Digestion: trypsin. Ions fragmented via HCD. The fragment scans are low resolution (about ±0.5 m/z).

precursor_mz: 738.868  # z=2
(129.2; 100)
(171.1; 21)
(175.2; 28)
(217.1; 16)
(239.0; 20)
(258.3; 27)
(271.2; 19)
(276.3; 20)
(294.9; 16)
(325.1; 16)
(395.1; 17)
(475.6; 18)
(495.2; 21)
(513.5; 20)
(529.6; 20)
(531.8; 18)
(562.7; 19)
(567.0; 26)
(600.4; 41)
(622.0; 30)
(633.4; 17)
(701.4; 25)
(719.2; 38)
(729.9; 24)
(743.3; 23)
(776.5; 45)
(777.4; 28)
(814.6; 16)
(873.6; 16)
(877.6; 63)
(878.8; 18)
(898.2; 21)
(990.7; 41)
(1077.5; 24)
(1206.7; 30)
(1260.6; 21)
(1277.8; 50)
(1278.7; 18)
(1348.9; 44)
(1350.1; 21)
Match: KAAESLTGDEATGAR
Match confidence: near certain, 99%
Other possibilities: nothing close
Monoisotopic mass: 1475.7216 Da
Intensity explained: 56%
Bonds covered: 11 of 14
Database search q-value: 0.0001
Source protein: Chaperonin GroEL (groEL, Q9RWQ9)
Organism: Deinococcus radiodurans
Peak assignments:
(129.2; 100) ?
(171.1; 21) ?
(175.2; 28) y1
(217.1; 16) ?
(239.0; 20) ?
(258.3; 27) ?
(271.2; 19) b3
(276.3; 20) ?
(294.9; 16) ?
(325.1; 16) ?
(395.1; 17) ?
(475.6; 18) y5
(495.2; 21) ?
(513.5; 20) ?
(529.6; 20) ?
(531.8; 18) ?
(562.7; 19) ?
(567.0; 26) ?
(600.4; 41) b6
(622.0; 30) ?
(633.4; 17) ?
(701.4; 25) b7
(719.2; 38) y7
(729.9; 24) parent-H2O++
(743.3; 23) ?
(776.5; 45) y8
(777.4; 28) y8 isotope
(814.6; 16) ?
(873.6; 16) b9
(877.6; 63) y9
(878.8; 18) y9 isotope
(898.2; 21) ?
(990.7; 41) y10
(1077.5; 24) y11
(1206.7; 30) y12
(1260.6; 21) y13-NH3
(1277.8; 50) y13
(1278.7; 18) y13 isotope
(1348.9; 44) y14
(1350.1; 21) y14 isotope